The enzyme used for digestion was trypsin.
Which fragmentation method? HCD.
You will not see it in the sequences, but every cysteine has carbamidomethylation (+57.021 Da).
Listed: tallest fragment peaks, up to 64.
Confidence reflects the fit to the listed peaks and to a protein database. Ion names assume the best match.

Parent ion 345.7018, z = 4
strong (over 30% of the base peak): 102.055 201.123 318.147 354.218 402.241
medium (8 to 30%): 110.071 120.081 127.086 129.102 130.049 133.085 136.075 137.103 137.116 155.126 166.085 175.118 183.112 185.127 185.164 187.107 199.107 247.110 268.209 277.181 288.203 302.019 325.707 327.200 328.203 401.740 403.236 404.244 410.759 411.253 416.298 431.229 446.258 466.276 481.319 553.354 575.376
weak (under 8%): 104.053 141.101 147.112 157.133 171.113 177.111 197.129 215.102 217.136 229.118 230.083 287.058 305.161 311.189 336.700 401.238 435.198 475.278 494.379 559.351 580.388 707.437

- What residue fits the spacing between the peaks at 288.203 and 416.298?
  The spacing of 128.095 matches lysine (K), whose residue mass is 128.095.

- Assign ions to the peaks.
  175.118: y1+ +R; 288.203: y2+ +I; 416.298: y3+ +K; 553.354: y4+ +H; 277.181: y4++; 325.707: y5++ +P; 707.437: y6+ +G; 354.218: y6++; 410.759: y7++ +L; 475.278: y8++ +E; 247.110: b2+ +VM[Oxidation]; 318.147: b3+ +A; 431.229: b4+ +L; 466.276: y8-H2O++; 183.112: b2-CH4SO+; 403.236: a4+; 102.055: Imm-E; 104.053: Imm-M; 110.071: Imm-H

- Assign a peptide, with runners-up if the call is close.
  VM[Oxidation]ALELGPHKIR (very strong, 99%)